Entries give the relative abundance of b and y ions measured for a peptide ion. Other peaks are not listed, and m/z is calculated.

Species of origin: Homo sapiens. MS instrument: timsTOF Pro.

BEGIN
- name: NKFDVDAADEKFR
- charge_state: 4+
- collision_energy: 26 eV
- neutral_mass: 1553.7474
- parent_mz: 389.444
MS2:
243.145; 79 = b2 | 322.187; 47 = y2 | 383.198; 39 = y6(2+) | 390.214; 61 = b3 | 418.717; 61 = y7(2+) |
450.282; 100 = y3 | 476.230; 40 = y8(2+) | 505.241; 69 = b4 | 579.325; 83 = y4 | 694.352; 90 = y5 |
765.389; 52 = y6 | 951.453; 30 = y8
END

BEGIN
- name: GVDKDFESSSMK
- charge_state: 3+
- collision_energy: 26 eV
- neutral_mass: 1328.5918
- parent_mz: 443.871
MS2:
272.124; 66 = b3 | 278.153; 72 = y2 | 365.185; 100 = y3 | 452.217; 90 = y4 | 515.246; 77 = b5 |
539.249; 55 = y5 | 587.258; 79 = y10(2+) | 662.314; 8 = b6 | 668.292; 55 = y6 | 791.357; 18 = b7 |
815.360; 53 = y7 | 930.387; 24 = y8
END

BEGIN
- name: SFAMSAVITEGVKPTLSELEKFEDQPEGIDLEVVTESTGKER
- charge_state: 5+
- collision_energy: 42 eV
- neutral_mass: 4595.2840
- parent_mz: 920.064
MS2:
235.108; 68 = b2 | 306.145; 6 = b3 | 454.228; 60 = y8(2+) | 489.278; 52 = y4 | 503.762; 40 = y9(2+) |
524.217; 36 = b5 | 590.326; 52 = y5 | 595.254; 27 = b6 | 617.817; 47 = y11(2+) | 661.345; 42 = b13(2+) |
674.359; 26 = y12(2+) | 677.358; 27 = y6 | 694.323; 57 = b7 | 731.873; 58 = y13(2+) | 807.407; 34 = b8 |
816.937; 80 = b16(2+) | 860.453; 6 = b17(2+) | 907.448; 49 = y8 | 908.455; 49 = b9 | 929.973; 63 = y17(2+) |
994.003; 100 = y18(2+) | 1006.516; 42 = y9 | 1051.516; 42 = y19(2+) | 1105.585; 27 = y10 | 1189.572; 32 = y21(2+) |
1234.627; 18 = y11 | 1253.619; 25 = y22(2+) | 1347.711; 22 = y12
END

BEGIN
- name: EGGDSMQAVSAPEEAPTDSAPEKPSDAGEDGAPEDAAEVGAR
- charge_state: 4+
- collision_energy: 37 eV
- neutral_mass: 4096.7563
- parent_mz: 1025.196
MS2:
359.120; 32 = b4 | 402.246; 100 = y4 | 507.746; 90 = y10(2+) | 543.265; 65 = y11(2+) | 571.775; 50 = y12(2+) |
602.326; 43 = y6 | 673.363; 12 = y7 | 776.288; 29 = b8 | 788.390; 42 = y8 | 875.356; 31 = b9 |
917.432; 50 = y9 | 971.443; 67 = y20(2+) | 1014.485; 74 = y10 | 1033.426; 15 = b11 | 1084.491; 33 = y22(2+) |
1085.522; 42 = y11 | 1356.583; 34 = b28(2+) | 1507.128; 53 = b31(2+) | 1542.647; 38 = b32(2+)
END

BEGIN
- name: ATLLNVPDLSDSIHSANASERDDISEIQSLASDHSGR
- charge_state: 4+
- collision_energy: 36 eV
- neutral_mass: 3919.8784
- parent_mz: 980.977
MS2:
286.176; 91 = b3 | 456.231; 53 = y4 | 513.303; 100 = b5 | 612.372; 73 = b6 | 865.403; 58 = y16(2+) |
1179.549; 57 = y22(2+)
END

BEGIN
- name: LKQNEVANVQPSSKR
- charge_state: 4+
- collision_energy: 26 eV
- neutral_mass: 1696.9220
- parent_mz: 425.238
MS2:
242.186; 55 = b2 | 390.246; 65 = y3 | 477.278; 65 = y4 | 484.288; 24 = b4 | 574.331; 100 = y5 |
613.330; 64 = b5 | 702.389; 62 = y6 | 1395.723; 9 = b13
END

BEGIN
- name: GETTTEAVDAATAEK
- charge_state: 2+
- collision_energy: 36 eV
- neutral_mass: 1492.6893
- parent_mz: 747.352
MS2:
187.071; 2 = b2 | 276.155; 8 = y2 | 288.119; 18 = b3 | 347.193; 12 = y3 | 389.167; 7 = b4 |
448.240; 24 = y4 | 490.214; 9 = b5 | 519.277; 17 = y5 | 590.314; 25 = y6 | 619.257; 9 = b6 |
690.294; 13 = b7 | 705.341; 81 = y7 | 789.362; 7 = b8 | 804.410; 65 = y8 | 875.447; 100 = y9 |
904.389; 3 = b9 | 975.427; 2 = b10 | 1004.490; 65 = y10 | 1046.464; 2 = b11 | 1105.537; 57 = y11 |
1147.511; 2 = b12 | 1206.585; 19 = y12 | 1218.548; 1 = b13 | 1307.633; 6 = y13 | 1347.591; 1 = b14
END

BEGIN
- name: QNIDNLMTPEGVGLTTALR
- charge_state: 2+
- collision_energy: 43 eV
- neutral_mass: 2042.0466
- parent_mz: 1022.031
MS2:
356.193; 100 = b3 | 460.288; 76 = y4 | 471.220; 49 = b4 | 561.336; 80 = y5 | 585.263; 96 = b5 |
674.420; 40 = y6 | 698.347; 68 = b6 | 731.441; 59 = y7 | 829.387; 34 = b7 | 830.509; 59 = y8 |
887.531; 41 = y9 | 930.435; 59 = b8 | 1113.626; 60 = y11 | 1214.674; 73 = y12 | 1345.714; 64 = y13
END

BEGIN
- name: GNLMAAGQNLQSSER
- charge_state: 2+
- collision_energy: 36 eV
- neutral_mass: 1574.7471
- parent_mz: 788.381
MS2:
285.156; 36 = b3 | 304.162; 34 = y2 | 391.194; 32 = y3 | 416.196; 45 = b4 | 478.226; 64 = y4 |
487.233; 16 = b5 | 558.270; 29 = b6 | 606.284; 100 = y5 | 615.292; 15 = b7 | 719.368; 21 = y6 |
743.350; 17 = b8 | 833.411; 40 = y7 | 857.393; 23 = b9 | 961.470; 5 = y8 | 970.477; 20 = b10 |
1018.491; 23 = y9 | 1089.528; 26 = y10 | 1098.536; 25 = b11 | 1160.565; 17 = y11 | 1291.606; 14 = y12 |
1401.643; 19 = b14 | 1404.690; 17 = y13
END

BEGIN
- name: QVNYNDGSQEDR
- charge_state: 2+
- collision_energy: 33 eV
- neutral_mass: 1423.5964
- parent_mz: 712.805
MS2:
419.188; 79 = y3 | 547.247; 100 = y4 | 691.301; 68 = y6 | 806.328; 38 = y7 | 920.370; 100 = y8 |
1083.434; 47 = y9 | 1197.477; 25 = y10
END

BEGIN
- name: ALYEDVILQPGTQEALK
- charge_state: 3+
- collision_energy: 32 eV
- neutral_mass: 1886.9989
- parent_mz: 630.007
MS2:
345.195; 5 = y6(2+) | 348.192; 15 = b3 | 422.232; 34 = y8(2+) | 460.277; 13 = y4 | 477.234; 35 = b4 |
486.261; 15 = y9(2+) | 588.335; 14 = y5 | 592.261; 15 = b5 | 689.383; 16 = y6 | 691.330; 25 = b6 |
746.404; 33 = y7 | 804.414; 21 = b7 | 843.457; 100 = y8 | 917.498; 9 = b8 | 971.516; 15 = y9 |
1084.600; 19 = y10
END

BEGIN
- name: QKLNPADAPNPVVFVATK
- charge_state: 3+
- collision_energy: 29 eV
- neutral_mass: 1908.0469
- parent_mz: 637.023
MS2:
319.198; 24 = y3 | 370.245; 55 = b3 | 384.206; 74 = b7(2+) | 418.266; 52 = y4 | 419.725; 55 = b8(2+) |
430.766; 70 = y8(2+) | 468.251; 64 = b9(2+) | 484.288; 4 = b4 | 487.787; 55 = y9(2+) | 525.272; 52 = b10(2+) |
536.313; 98 = y10(2+) | 565.334; 64 = y5 | 571.832; 63 = y11(2+) | 581.341; 22 = b5 | 623.333; 51 = b12(2+) |
652.378; 24 = b6 | 664.403; 100 = y6 | 672.867; 52 = b13(2+) | 713.390; 50 = y14(2+) | 763.471; 44 = y7 |
767.405; 28 = b7 | 770.412; 33 = y15(2+) | 838.442; 96 = b8 | 860.524; 79 = y8 | 891.001; 14 = y17(2+) |
974.567; 51 = y9 | 1049.537; 29 = b10 | 1071.620; 18 = y10 | 1245.659; 13 = b12 | 1257.684; 23 = y12
END

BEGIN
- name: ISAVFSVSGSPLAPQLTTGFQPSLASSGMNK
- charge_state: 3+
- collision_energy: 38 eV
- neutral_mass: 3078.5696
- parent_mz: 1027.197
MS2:
261.156; 21 = y2 | 371.229; 32 = b4 | 496.247; 32 = y10(2+) | 518.297; 13 = b5 | 536.250; 32 = y5 |
560.277; 4 = y11(2+) | 605.329; 20 = b6 | 623.282; 33 = y6 | 662.322; 27 = y13(2+) | 694.319; 44 = y7 |
704.398; 42 = b7 | 712.846; 37 = y14(2+) | 763.369; 43 = y15(2+) | 791.430; 4 = b8 | 807.403; 66 = y8 |
819.911; 27 = y16(2+) | 848.451; 15 = b9 | 894.435; 30 = y9 | 932.467; 100 = y18(2+) | 935.483; 39 = b10 |
967.986; 16 = y19(2+) | 991.488; 40 = y10 | 1032.536; 31 = b11 | 1073.054; 22 = y21(2+) | 1116.570; 39 = y22(2+) |
1119.546; 23 = y11 | 1145.620; 18 = b12 | 1216.657; 35 = b13 | 1266.615; 13 = y12 | 1323.636; 25 = y13 |
1424.684; 9 = y14
END